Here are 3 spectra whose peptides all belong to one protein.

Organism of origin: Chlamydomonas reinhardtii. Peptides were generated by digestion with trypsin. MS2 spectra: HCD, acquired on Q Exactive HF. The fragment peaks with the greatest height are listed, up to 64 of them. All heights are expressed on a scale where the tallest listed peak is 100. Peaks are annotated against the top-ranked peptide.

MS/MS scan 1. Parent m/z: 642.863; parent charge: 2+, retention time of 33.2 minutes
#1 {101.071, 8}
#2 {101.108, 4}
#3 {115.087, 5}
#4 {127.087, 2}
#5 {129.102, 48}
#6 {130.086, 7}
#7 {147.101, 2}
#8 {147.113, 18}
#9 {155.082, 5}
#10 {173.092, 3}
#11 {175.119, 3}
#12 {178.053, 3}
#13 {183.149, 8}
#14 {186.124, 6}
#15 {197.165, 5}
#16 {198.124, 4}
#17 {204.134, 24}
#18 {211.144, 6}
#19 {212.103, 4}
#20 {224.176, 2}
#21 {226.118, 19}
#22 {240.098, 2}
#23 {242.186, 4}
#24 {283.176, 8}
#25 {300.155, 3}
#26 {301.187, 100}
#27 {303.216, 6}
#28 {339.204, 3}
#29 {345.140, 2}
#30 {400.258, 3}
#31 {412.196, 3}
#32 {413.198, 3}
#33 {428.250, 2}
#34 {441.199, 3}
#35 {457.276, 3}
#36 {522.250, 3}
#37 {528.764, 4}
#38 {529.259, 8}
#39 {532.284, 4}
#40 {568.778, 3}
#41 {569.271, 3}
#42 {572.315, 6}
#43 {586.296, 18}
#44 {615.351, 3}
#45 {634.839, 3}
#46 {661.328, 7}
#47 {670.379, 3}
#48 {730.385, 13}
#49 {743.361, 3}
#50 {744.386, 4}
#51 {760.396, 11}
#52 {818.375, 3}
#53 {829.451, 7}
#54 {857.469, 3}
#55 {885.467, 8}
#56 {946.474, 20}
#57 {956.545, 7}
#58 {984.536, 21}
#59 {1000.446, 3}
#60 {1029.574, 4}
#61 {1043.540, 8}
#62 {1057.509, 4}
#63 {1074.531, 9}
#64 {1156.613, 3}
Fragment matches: 101.108: a1, 127.087: PG-CO internal, 129.102: y1-H2O, 130.086: y1-NH3, 147.113: y1, 155.082: PG internal, 186.124: y2-H2O, 204.134: y2, 224.176: b2-H2O, 242.186: b2, 283.176: y3-H2O, 300.155: LGE internal, 301.187: y3, 345.140: ESAG internal, 400.258: y4, 428.250: b4, 457.276: y5, 615.351: y7, 670.379: b6, 744.386: y8, 857.469: y9, 885.467: b9, 956.545: a10, 984.536: b10, 1043.540: y11, 1156.613: y12
Call: KLGELESAGVPGK (0.99)
Likely interfering peptide: LPQWVENDRK, 2+, precursor 642.84. Ions: 211.144: b2, 303.216: y2, 339.204: b3, 532.284: y4, 661.328: y5, 760.396: y6, 946.474: y7, 1074.531: y8

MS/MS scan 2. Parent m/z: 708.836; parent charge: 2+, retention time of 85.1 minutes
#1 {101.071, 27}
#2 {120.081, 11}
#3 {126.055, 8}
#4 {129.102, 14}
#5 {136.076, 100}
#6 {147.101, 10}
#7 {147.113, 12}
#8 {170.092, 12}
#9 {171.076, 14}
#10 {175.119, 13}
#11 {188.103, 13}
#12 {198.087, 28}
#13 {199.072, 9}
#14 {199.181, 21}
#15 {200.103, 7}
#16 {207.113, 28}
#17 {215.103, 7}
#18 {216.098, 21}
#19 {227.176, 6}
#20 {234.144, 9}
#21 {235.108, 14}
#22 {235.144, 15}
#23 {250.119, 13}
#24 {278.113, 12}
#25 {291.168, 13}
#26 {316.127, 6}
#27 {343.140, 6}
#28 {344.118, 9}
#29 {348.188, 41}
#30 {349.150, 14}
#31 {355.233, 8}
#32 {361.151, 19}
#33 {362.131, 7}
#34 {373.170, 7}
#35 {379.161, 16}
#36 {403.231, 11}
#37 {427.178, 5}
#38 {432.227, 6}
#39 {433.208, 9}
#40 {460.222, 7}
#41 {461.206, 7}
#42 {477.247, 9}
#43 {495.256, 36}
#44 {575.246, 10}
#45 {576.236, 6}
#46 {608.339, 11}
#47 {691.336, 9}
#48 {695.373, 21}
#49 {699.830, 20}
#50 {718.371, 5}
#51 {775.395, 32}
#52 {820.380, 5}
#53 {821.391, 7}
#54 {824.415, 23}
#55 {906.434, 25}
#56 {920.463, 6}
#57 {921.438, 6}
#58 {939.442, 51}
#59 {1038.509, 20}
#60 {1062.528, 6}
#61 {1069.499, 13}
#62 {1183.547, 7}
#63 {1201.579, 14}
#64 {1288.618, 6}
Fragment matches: 101.071: a1, 120.081: immonium F, 129.102: y1-H2O, 136.076: immonium Y, 147.113: y1, 188.103: a2, 198.087: b2-H2O, 199.072: b2-NH3, 215.103: VD internal, 216.098: b2, 234.144: y2, 291.168: y3, 348.188: y4, 361.151: b3-H2O, 362.131: b3-NH3, 379.161: b3, 460.222: b4-H2O, 461.206: b4-NH3, 477.247: y5-H2O, 495.256: y5, 575.246: b5-H2O, 576.236: b5-NH3, 608.339: y6, 695.373: y7, 699.830: precursor-H2O^2+, 824.415: y8, 921.438: y9-H2O, 939.442: y9, 1038.509: y10, 1201.579: y11, 1288.618: y12
Call: QSYVDESLFGGSK (0.99)
Likely interfering peptide: AYNYMGSLDVER, 2+, precursor 709.32. Ions: 175.119: y1, 235.108: b2, 349.150: b3, 403.231: y3, 718.371: y6, 775.395: y7, 906.434: y8, 1069.499: y9, 1183.547: y10

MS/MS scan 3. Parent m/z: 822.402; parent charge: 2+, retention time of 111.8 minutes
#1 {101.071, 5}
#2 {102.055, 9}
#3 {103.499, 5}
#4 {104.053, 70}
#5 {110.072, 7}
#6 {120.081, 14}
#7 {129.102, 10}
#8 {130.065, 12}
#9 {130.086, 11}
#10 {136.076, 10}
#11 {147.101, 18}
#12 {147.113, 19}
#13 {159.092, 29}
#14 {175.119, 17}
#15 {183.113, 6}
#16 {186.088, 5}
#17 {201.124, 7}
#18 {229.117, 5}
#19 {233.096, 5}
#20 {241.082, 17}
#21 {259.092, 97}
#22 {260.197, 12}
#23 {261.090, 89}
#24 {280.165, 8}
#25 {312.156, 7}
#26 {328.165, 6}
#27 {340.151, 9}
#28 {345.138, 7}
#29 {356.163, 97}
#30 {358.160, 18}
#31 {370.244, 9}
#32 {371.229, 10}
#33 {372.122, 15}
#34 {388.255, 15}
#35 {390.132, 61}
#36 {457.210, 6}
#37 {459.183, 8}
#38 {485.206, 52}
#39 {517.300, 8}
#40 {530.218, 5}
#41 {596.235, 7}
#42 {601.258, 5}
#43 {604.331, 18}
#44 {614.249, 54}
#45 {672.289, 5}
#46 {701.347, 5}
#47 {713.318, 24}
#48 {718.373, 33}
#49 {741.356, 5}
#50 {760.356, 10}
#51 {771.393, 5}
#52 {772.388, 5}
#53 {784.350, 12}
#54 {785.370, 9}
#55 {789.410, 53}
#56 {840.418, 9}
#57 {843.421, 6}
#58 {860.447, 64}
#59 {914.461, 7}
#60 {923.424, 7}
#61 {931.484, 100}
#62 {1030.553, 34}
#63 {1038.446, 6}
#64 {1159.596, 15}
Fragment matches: 101.071: immonium Q, 102.055: immonium E, 104.053: immonium M, 129.102: y1-H2O, 130.086: y1-NH3, 147.113: y1, 186.088: AN internal, 201.124: EV-CO internal, 229.117: EV internal, 233.096: ME-CO internal, 241.082: EE-H2O internal, 259.092: EE internal, 260.197: y2, 261.090: ME internal, 328.165: a3, 340.151: EEV-H2O internal, 345.138: SEQ internal, 356.163: b3, 358.160: EEV internal, 370.244: y3-H2O, 371.229: y3-NH3, 372.122: MEE-H2O internal, 388.255: y3, 390.132: MEE internal, 457.210: a4, 459.183: NSEQ internal, 485.206: b4, 517.300: y4, 596.235: b5-H2O, 604.331: y5, 614.249: b5, 701.347: y6-NH3, 713.318: b6, 718.373: y6, 771.393: y7-H2O, 772.388: y7-NH3, 784.350: b7, 789.410: y7, 843.421: y8-NH3, 860.447: y8, 914.461: y9-NH3, 931.484: y9, 1030.553: y10, 1159.596: y11
Call: [Gln->pyro-Glu]-QLMEEVAAANSEQIK (0.99)
Likely interfering peptide: HLSSTSQVWWTIDYGAGESSPR, 3+, precursor 822.06. Ions: 175.119: y1, 741.356: b7, 760.356: y8, 840.418: b8, 923.424: y9, 1038.446: y10

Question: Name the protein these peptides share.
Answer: Cilia- and flagella-associated protein 45 (CFAP45, A8I9E8).

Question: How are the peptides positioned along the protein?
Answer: QSYVDESLFGGSK (16-28), QLMEEVAAANSEQIK (266-280), KLGELESAGVPGK (477-489).

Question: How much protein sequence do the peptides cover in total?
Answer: 8% coverage, from 41 of 501 residues.